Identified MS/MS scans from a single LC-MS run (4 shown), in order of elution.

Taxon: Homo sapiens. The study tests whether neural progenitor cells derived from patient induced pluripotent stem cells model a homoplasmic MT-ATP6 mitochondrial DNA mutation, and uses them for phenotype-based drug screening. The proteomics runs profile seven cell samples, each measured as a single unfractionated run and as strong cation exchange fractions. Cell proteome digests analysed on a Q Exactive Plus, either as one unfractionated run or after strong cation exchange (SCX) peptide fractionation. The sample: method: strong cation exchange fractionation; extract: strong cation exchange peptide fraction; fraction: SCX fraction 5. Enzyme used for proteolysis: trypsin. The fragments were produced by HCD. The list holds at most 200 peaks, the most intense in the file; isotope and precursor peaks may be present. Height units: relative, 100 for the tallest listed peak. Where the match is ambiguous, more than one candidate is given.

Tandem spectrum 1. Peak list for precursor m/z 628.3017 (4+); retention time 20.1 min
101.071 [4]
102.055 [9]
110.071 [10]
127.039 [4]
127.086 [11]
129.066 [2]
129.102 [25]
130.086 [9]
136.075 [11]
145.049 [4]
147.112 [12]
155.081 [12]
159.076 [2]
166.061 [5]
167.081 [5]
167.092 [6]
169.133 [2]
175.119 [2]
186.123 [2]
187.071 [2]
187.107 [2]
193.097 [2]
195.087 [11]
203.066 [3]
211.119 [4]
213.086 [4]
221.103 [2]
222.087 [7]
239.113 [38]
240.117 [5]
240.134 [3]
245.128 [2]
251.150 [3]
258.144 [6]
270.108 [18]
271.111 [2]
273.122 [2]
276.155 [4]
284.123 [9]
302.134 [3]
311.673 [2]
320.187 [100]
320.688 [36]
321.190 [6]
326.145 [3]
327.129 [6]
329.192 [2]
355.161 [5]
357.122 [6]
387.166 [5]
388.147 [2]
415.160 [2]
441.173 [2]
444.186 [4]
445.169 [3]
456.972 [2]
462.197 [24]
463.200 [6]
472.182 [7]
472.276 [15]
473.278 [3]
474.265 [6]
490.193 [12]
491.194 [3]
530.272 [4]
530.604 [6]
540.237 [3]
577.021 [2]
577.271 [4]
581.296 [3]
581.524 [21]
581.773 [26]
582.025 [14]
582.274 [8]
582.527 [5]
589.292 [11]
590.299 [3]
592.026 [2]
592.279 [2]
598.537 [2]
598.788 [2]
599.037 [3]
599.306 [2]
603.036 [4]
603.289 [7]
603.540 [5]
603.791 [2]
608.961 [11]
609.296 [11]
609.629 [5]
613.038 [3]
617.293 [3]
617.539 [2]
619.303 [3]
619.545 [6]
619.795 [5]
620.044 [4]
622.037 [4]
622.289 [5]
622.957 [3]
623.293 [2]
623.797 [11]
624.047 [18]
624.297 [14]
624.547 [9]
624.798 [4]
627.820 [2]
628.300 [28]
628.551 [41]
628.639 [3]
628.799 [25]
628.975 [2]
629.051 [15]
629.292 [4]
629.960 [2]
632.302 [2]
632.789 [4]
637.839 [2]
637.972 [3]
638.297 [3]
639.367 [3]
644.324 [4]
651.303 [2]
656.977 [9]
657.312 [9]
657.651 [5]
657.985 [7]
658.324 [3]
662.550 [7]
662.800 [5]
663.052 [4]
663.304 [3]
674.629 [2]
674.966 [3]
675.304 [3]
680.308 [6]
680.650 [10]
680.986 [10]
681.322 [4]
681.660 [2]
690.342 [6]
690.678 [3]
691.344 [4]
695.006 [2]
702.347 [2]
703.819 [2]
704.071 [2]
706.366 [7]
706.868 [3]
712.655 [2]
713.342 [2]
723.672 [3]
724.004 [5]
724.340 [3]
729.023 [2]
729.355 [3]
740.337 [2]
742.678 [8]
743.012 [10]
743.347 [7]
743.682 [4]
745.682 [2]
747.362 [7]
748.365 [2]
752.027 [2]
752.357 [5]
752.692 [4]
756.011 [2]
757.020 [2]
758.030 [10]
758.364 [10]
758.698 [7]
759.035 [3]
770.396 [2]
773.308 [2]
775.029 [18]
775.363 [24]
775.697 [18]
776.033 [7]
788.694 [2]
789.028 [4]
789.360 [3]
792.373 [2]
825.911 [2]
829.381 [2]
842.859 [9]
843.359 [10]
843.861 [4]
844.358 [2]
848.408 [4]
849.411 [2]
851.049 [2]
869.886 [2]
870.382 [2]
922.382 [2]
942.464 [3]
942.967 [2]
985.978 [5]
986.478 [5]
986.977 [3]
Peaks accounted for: 101.071 [Q immonium]; 102.055 [E immonium]; 110.071 [H immonium]; 129.102 [y1-H2O]; 130.086 [y1-NH3]; 147.112 [y1]; 211.119 [a2]; 221.103 [b2-H2O]; 239.113 [b2]; 240.117 [b2 isotope]; 284.123 [internal-SDV-H2O]; 302.134 [internal-SDV]; 326.145 [b3]; 441.173 [b4]; 474.265 [y5]; 540.237 [b5]; 581.296 [y12 2+]; 589.292 [y6]; 590.299 [y6 isotope]; 603.036 [y23 4+]; 603.289 [y23 4+ isotope]; 603.540 [y23 4+ 2nd isotope]; 603.791 [y23 4+ 3rd isotope]; 623.797 [parent-H2O 4+]; 624.047 [parent-NH3 4+]; 624.297 [parent-NH3 4+ isotope]; 624.547 [parent-NH3 4+ 2nd isotope]; 624.798 [parent-NH3 4+ 3rd isotope]; 628.300 [parent 4+]; 628.551 [parent 4+ isotope]; 628.799 [parent 4+ 2nd isotope]; 629.051 [parent 4+ 3rd isotope]; 637.839 [y13 2+]; 690.342 [y7]; 691.344 [y7 isotope]; 706.366 [y14 2+]; 706.868 [y14 2+ isotope]; 729.023 [y21 3+]; 729.355 [y8-H2O]; 747.362 [y8]; 748.365 [y8 isotope]; 758.030 [y22 3+]; 758.364 [y22 3+ isotope]; 758.698 [y22 3+ 2nd isotope]; 759.035 [y22 3+ 3rd isotope]; 770.396 [y15 2+]; 788.694 [b23 3+]; 789.028 [b23 3+ isotope]; 789.360 [b23 3+ 2nd isotope]; 825.911 [y16-NH3 2+]; 848.408 [y9]; 849.411 [y9 isotope]; 942.464 [y18 2+]; 942.967 [y18 2+ isotope]; 985.978 [y19 2+]; 986.478 [y19 2+ isotope]; 986.977 [y19 2+ 2nd isotope]
Top hit: THSDVSSEQQHLKGQTGTN(deam)GGNVK (near certain)

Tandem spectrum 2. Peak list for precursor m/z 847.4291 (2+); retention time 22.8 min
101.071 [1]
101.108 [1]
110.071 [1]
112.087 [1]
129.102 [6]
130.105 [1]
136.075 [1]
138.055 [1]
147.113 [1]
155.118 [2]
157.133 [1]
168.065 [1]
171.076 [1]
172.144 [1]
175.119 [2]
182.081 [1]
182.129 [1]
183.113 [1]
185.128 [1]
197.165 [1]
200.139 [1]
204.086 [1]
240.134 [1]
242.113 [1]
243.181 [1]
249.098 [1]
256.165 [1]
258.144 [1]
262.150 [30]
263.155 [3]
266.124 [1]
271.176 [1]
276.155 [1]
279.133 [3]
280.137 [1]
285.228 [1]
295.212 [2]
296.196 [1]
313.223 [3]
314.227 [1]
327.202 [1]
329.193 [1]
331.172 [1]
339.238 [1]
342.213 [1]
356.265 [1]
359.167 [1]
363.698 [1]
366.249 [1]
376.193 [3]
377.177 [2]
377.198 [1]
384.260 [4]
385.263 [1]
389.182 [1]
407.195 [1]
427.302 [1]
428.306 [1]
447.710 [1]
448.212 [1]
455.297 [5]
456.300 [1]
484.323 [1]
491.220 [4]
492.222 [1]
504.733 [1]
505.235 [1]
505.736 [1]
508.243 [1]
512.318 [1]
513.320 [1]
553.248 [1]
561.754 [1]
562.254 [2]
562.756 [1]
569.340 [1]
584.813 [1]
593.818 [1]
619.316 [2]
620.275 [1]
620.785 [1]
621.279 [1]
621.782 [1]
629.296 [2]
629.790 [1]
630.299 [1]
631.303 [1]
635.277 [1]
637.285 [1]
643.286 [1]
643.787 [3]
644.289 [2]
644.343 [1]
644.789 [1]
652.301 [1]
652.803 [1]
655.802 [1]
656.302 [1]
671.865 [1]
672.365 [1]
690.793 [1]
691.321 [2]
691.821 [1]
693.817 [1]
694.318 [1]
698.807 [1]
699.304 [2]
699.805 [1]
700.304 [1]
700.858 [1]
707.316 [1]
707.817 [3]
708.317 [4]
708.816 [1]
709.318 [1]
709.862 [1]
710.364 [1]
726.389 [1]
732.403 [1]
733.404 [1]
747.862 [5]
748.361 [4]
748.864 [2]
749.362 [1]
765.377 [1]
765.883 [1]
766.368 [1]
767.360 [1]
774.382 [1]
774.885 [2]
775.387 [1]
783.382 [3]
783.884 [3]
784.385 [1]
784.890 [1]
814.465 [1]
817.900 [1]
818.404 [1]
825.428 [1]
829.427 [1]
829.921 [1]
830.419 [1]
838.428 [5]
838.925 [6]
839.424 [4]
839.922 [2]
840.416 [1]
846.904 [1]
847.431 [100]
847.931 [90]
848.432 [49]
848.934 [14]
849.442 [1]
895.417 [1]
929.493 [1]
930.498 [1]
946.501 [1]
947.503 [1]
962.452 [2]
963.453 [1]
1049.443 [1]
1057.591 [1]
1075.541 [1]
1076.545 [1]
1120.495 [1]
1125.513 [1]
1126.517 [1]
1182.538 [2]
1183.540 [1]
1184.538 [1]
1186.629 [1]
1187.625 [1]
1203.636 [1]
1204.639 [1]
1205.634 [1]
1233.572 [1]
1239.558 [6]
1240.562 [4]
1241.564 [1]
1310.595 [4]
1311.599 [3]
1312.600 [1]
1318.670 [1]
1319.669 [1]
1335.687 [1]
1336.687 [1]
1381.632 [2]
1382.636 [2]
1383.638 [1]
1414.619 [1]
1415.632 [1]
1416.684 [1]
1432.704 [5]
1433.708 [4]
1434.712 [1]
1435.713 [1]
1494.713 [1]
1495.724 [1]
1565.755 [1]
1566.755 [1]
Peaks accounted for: 101.108 [a1]; 112.087 [R-NH3 immonium]; 136.075 [Y immonium]; 157.133 [internal-AL-CO]; 172.144 [a2]; 175.119 [y1]; 182.129 [b2-H2O]; 183.113 [b2-NH3]; 185.128 [internal-AL]; 200.139 [b2]; 240.134 [internal-EK-H2O]; 256.165 [internal-ALA]; 258.144 [internal-EK]; 262.150 [y2]; 263.155 [y2 isotope]; 285.228 [a3]; 295.212 [b3-H2O]; 296.196 [b3-NH3]; 313.223 [b3]; 314.227 [b3 isotope]; 327.202 [internal-ALAA]; 356.265 [a4]; 359.167 [y3-H2O]; 366.249 [b4-H2O]; 377.177 [y3]; 384.260 [b4]; 385.263 [b4 isotope]; 427.302 [a5]; 428.306 [a5 isotope]; 455.297 [b5]; 456.300 [b5 isotope]; 484.323 [a6]; 491.220 [y4]; 492.222 [y4 isotope]; 512.318 [b6]; 513.320 [b6 isotope]; 569.340 [b7]; 619.316 [y5]; 655.802 [y12 2+]; 656.302 [y12 2+ isotope]; 691.321 [y13 2+]; 691.821 [y13 2+ isotope]; 732.403 [b8]; 733.404 [b8 isotope]; 747.862 [y14 2+]; 748.361 [y14 2+ isotope]; 748.864 [y14 2+ 2nd isotope]; 749.362 [y14 2+ 3rd isotope]; 774.382 [y15-H2O 2+]; 774.885 [y15-H2O 2+ isotope]; 775.387 [y15-H2O 2+ 2nd isotope]; 783.382 [y15 2+]; 783.884 [y15 2+ isotope]; 784.385 [y15 2+ 2nd isotope]; 784.890 [y15 2+ 3rd isotope]; 829.427 [b9-H2O]; 838.428 [parent-H2O 2+]; 838.925 [parent-H2O 2+ isotope]; 839.424 [parent-H2O 2+ 2nd isotope]; 839.922 [parent-H2O 2+ 3rd isotope]; 847.431 [parent 2+]; 847.931 [parent 2+ isotope]; 848.432 [parent 2+ 2nd isotope]; 848.934 [parent 2+ 3rd isotope]; 946.501 [b10]; 947.503 [b10 isotope]; 962.452 [y8]; 963.453 [y8 isotope]; 1075.541 [b11]; 1076.545 [b11 isotope]; 1125.513 [y9]; 1126.517 [y9 isotope]; 1182.538 [y10]; 1183.540 [y10 isotope]; 1184.538 [y10 2nd isotope]; 1203.636 [b12]; 1204.639 [b12 isotope]; 1205.634 [b12 2nd isotope]; 1239.558 [y11]; 1240.562 [y11 isotope]; 1241.564 [y11 2nd isotope]; 1310.595 [y12]; 1311.599 [y12 isotope]; 1312.600 [y12 2nd isotope]; 1381.632 [y13]; 1382.636 [y13 isotope]; 1383.638 [y13 2nd isotope]; 1432.704 [b14]; 1433.708 [b14 isotope]; 1434.712 [b14 2nd isotope]; 1435.713 [b14 3rd isotope]; 1494.713 [y14]; 1495.724 [y14 isotope]; 1565.755 [y15]; 1566.755 [y15 isotope]
Top hit: KALAAGGYDVEKNN(deam)SR (very likely)

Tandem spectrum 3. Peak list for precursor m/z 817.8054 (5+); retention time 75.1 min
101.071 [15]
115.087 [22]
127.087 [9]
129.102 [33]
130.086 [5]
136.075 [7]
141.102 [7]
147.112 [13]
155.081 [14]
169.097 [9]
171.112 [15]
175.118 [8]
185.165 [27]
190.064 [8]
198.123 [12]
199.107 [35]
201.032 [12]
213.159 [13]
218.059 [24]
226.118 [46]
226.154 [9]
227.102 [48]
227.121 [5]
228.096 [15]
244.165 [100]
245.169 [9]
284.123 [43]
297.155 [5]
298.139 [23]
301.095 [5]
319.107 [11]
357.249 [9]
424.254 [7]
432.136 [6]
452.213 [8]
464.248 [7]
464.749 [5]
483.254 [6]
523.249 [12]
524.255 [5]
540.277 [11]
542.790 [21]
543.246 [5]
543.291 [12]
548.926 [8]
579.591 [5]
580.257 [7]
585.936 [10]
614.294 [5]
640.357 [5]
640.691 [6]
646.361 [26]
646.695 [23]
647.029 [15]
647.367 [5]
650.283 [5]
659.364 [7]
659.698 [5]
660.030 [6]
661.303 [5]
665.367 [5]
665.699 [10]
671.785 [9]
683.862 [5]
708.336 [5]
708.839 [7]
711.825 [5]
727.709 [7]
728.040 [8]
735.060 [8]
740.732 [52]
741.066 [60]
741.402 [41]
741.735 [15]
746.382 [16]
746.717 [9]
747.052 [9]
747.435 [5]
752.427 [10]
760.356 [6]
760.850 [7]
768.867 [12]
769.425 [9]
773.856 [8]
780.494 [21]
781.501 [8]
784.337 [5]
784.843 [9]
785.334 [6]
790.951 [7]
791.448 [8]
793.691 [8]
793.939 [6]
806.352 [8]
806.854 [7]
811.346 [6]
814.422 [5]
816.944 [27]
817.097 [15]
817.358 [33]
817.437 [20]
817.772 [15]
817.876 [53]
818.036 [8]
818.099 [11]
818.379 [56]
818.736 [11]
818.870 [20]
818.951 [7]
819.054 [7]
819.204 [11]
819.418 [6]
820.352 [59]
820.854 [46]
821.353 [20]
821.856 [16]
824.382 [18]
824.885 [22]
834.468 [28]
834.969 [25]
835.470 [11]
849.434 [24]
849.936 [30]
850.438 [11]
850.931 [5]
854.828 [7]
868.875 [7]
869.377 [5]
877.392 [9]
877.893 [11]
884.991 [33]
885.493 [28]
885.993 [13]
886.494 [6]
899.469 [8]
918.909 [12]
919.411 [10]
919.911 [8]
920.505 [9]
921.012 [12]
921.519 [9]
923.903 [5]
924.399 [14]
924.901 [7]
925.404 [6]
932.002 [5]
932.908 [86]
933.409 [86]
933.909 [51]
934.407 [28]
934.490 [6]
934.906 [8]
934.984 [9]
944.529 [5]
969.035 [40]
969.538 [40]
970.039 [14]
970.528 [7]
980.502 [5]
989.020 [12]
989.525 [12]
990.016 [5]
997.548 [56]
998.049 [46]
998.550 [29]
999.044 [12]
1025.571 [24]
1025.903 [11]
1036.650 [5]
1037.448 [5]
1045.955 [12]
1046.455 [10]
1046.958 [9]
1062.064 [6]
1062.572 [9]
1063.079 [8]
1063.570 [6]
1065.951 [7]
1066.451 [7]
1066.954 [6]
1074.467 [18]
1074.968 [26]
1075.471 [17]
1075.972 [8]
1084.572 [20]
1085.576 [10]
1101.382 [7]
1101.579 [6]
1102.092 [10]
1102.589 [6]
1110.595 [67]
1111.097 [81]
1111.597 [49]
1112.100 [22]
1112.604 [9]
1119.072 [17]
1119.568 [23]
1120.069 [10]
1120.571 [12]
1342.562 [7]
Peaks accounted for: 101.071 [Q immonium]; 127.087 [internal-GP-CO]; 129.102 [y1-H2O]; 130.086 [y1-NH3]; 141.102 [internal-AP-CO]; 147.112 [y1]; 155.081 [internal-GP]; 169.097 [internal-AP]; 185.165 [internal-VI-CO]; 190.064 [a2]; 198.123 [internal-PQ-CO]; 199.107 [internal-PE-CO]; 213.159 [internal-VI]; 218.059 [b2]; 226.118 [internal-PQ]; 226.154 [y2-H2O]; 227.102 [internal-PE]; 227.121 [internal-PQ isotope]; 244.165 [y2]; 245.169 [y2 isotope]; 284.123 [internal-PEG]; 297.155 [internal-APQ]; 298.139 [internal-PEA]; 301.095 [b3-H2O]; 319.107 [b3]; 357.249 [y3]; 424.254 [internal-PLNV]; 432.136 [b4-H2O]; 452.213 [internal-PQPE]; 483.254 [internal-EQKP]; 523.249 [internal-PEAPQ]; 524.255 [internal-PEAPQ isotope]; 579.591 [b16 3+]; 646.361 [y18 3+]; 646.695 [y18 3+ isotope]; 647.029 [y18 3+ 2nd isotope]; 647.367 [y18 3+ 3rd isotope]; 665.367 [y19 3+]; 665.699 [y19 3+ isotope]; 671.785 [b12 2+]; 740.732 [y21 3+]; 741.066 [y21 3+ isotope]; 741.402 [y21 3+ 2nd isotope]; 741.735 [y21 3+ 3rd isotope]; 747.435 [y13 2+]; 780.494 [y7]; 781.501 [y7 isotope]; 790.951 [y14 2+]; 791.448 [y14 2+ isotope]; 806.352 [b23 3+]; 811.346 [b15-H2O 2+]; 820.352 [b15 2+]; 820.854 [b15 2+ isotope]; 821.353 [b15 2+ 2nd isotope]; 821.856 [b15 2+ 3rd isotope]; 834.468 [y15 2+]; 834.969 [y15 2+ isotope]; 835.470 [y15 2+ 2nd isotope]; 868.875 [b16 2+]; 869.377 [b16 2+ isotope]; 884.991 [y16 2+]; 885.493 [y16 2+ isotope]; 885.993 [y16 2+ 2nd isotope]; 886.494 [y16 2+ 3rd isotope]; 920.505 [y17 2+]; 921.012 [y17 2+ isotope]; 921.519 [y17 2+ 2nd isotope]; 923.903 [b17-H2O 2+]; 924.399 [b17-NH3 2+]; 924.901 [b17-NH3 2+ isotope]; 925.404 [b17-NH3 2+ 2nd isotope]; 932.908 [b17 2+]; 933.409 [b17 2+ isotope]; 933.909 [b17 2+ 2nd isotope]; 934.407 [b17 2+ 3rd isotope]; 969.035 [y18 2+]; 969.538 [y18 2+ isotope]; 970.039 [y18 2+ 2nd isotope]; 997.548 [y19 2+]; 998.049 [y19 2+ isotope]; 998.550 [y19 2+ 2nd isotope]; 999.044 [y19 2+ 3rd isotope]; 1036.650 [y9]; 1037.448 [b19-NH3 2+]; 1045.955 [b19 2+]; 1046.455 [b19 2+ isotope]; 1046.958 [b19 2+ 2nd isotope]; 1062.064 [y20 2+]; 1062.572 [y20 2+ isotope]; 1063.079 [y20 2+ 2nd isotope]; 1065.951 [b20-NH3 2+]; 1066.451 [b20-NH3 2+ isotope]; 1066.954 [b20-NH3 2+ 2nd isotope]; 1074.467 [b20 2+]; 1074.968 [b20 2+ isotope]; 1075.471 [b20 2+ 2nd isotope]; 1075.972 [b20 2+ 3rd isotope]; 1101.382 [b10]; 1101.579 [y21-H2O 2+]; 1110.595 [y21 2+]; 1111.097 [y21 2+ isotope]; 1111.597 [y21 2+ 2nd isotope]; 1112.100 [y21 2+ 3rd isotope]; 1342.562 [b12]
Top hit: GC(cam)TMGPHC(cam)AEKLPEAPQPEGPATSSSLQEQKPLNVIPK with an M+1 precursor (very likely)

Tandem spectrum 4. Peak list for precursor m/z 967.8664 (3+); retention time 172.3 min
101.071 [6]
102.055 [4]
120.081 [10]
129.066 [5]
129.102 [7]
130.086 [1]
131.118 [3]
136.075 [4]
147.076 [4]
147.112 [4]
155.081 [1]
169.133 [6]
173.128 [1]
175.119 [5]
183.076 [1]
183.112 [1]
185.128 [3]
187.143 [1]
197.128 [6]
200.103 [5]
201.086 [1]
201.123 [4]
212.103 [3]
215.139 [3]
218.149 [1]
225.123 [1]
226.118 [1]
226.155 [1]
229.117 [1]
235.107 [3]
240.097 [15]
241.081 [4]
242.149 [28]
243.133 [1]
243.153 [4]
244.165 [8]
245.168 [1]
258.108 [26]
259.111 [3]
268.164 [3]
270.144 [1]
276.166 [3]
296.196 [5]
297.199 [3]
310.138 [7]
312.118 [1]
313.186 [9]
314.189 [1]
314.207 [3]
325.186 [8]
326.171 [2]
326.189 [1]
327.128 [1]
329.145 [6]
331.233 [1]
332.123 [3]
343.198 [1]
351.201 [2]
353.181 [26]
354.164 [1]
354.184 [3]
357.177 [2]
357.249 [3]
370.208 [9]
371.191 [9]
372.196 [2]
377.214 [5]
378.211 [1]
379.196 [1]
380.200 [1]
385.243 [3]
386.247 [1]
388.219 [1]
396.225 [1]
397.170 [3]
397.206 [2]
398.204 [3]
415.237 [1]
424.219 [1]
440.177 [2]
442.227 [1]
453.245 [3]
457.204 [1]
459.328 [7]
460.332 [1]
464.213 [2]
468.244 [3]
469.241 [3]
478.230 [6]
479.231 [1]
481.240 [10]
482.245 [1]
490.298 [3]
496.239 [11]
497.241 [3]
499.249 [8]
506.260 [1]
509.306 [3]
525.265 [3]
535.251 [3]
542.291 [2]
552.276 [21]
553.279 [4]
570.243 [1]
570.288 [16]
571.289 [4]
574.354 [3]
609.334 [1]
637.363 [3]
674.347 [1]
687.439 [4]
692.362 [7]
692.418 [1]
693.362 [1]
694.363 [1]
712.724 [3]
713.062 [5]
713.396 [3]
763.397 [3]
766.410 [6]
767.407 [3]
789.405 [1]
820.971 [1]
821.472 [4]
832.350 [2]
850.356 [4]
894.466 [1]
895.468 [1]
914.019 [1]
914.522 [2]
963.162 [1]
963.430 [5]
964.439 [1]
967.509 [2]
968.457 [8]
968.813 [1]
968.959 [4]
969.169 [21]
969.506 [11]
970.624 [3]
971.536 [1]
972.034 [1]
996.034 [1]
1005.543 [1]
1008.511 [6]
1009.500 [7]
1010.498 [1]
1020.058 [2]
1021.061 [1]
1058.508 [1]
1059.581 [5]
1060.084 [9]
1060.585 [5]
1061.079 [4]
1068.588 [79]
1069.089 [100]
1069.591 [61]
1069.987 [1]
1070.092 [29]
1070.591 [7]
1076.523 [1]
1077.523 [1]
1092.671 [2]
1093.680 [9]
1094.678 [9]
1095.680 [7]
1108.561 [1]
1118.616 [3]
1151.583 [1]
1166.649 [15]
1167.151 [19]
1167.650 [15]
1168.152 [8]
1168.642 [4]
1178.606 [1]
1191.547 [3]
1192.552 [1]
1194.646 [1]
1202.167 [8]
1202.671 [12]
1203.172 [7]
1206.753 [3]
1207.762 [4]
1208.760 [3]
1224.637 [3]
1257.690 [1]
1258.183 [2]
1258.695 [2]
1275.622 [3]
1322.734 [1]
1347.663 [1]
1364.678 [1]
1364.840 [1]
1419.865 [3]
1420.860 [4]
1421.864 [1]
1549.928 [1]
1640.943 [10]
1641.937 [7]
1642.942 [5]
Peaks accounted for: 101.071 [Q immonium]; 102.055 [a1]; 129.102 [y1-H2O]; 130.086 [y1-NH3]; 147.112 [y1]; 169.133 [internal-PV-CO]; 185.128 [internal-LA]; 197.128 [internal-PV]; 200.103 [internal-QA]; 201.123 [y2-NH3]; 218.149 [y2]; 229.117 [internal-LD]; 240.097 [b2-H2O]; 241.081 [b2-NH3]; 242.149 [internal-QL]; 243.153 [internal-QL isotope]; 258.108 [b2]; 259.111 [b2 isotope]; 268.164 [internal-APV]; 310.138 [internal-PPD]; 313.186 [internal-LQA]; 314.189 [internal-LQA isotope]; 314.207 [y3-NH3]; 331.233 [y3]; 343.198 [a3]; 353.181 [b3-H2O]; 354.164 [b3-NH3]; 354.184 [b3-H2O isotope]; 370.208 [internal-QLQ]; 371.191 [b3]; 372.196 [b3 isotope]; 396.225 [internal-QAPV]; 397.170 [internal-PPDS]; 415.237 [internal-MGLL]; 459.328 [y4]; 460.332 [y4 isotope]; 481.240 [b4-H2O]; 482.245 [b4-H2O isotope]; 496.239 [internal-PPDSV]; 497.241 [internal-PPDSV isotope]; 499.249 [b4]; 506.260 [internal-PVPPD]; 542.291 [a5]; 552.276 [b5-H2O]; 553.279 [b5-H2O isotope]; 570.288 [b5]; 571.289 [b5 isotope]; 574.354 [y5]; 687.439 [y6]; 766.410 [b7]; 767.407 [b7 isotope]; 820.971 [y15 2+]; 914.019 [y17 2+]; 914.522 [y17 2+ isotope]; 970.624 [y9]; 971.536 [y18 2+]; 972.034 [y18 2+ isotope]; 1020.058 [y19 2+]; 1058.508 [b10-NH3]; 1059.581 [y20-H2O 2+]; 1060.084 [y20-NH3 2+]; 1060.585 [y20-NH3 2+ isotope]; 1061.079 [y20-NH3 2+ 2nd isotope]; 1068.588 [y20 2+]; 1069.089 [y20 2+ isotope]; 1069.591 [y20 2+ 2nd isotope]; 1070.092 [y20 2+ 3rd isotope]; 1166.649 [y22 2+]; 1167.151 [y22 2+ isotope]; 1167.650 [y22 2+ 2nd isotope]; 1168.152 [y22 2+ 3rd isotope]; 1202.167 [y23 2+]; 1202.671 [y23 2+ isotope]; 1203.172 [y23 2+ 2nd isotope]; 1257.690 [y24-NH3 2+]; 1258.183 [y24-NH3 2+ isotope]; 1258.695 [y24-NH3 2+ 2nd isotope]; 1322.734 [y25 2+]; 1640.943 [y15]; 1641.937 [y15 isotope]; 1642.942 [y15 2nd isotope]
Top hit: EQLQAPVPPDSVPSLQNMGLLLDKLAK (near certain)